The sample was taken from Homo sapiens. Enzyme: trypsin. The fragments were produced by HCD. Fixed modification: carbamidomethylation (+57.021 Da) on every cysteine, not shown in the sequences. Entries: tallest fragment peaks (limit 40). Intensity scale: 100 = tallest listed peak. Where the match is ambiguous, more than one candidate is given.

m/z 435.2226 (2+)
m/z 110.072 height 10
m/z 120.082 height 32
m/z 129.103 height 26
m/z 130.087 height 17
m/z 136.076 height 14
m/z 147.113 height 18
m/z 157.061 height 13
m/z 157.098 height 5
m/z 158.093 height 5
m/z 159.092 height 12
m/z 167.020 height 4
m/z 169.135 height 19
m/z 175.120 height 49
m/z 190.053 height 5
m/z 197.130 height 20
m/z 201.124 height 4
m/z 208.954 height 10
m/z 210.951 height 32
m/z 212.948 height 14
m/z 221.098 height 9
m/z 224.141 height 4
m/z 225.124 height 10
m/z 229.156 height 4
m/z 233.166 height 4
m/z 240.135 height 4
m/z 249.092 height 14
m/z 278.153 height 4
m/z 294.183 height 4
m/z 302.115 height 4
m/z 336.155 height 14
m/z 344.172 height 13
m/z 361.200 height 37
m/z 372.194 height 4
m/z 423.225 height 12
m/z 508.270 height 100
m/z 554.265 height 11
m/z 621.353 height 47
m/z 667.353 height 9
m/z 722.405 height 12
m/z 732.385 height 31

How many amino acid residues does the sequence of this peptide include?
6 residues long.

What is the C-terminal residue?
Arginine (R)

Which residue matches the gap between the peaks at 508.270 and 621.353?
Taking the difference yields 113.083, in agreement with leucine or isoleucine (L/I), residue mass 113.084.

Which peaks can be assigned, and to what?
175.120: y1 +R, 361.200: y2 +W, 508.270: y3 +F, 621.353: y4 +I, 722.405: y5 +T, 249.092: b2 +M[Oxidation]T, 158.093: y1-NH3, 344.172: y2-NH3, 221.098: a2, 120.082: immonium F, 159.092: immonium W

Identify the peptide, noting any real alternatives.
M[Oxidation]TIFWR, confident

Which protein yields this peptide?
Lipid scramblase CLPTM1L (CLPTM1L, Q96KA5), residues 370 to 375.

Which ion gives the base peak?
m/z 508.270 is assigned as y3, that is, the last 3 residues (FWR), charge 1+.

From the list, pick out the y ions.
y1, y2, y3, y4 and y5.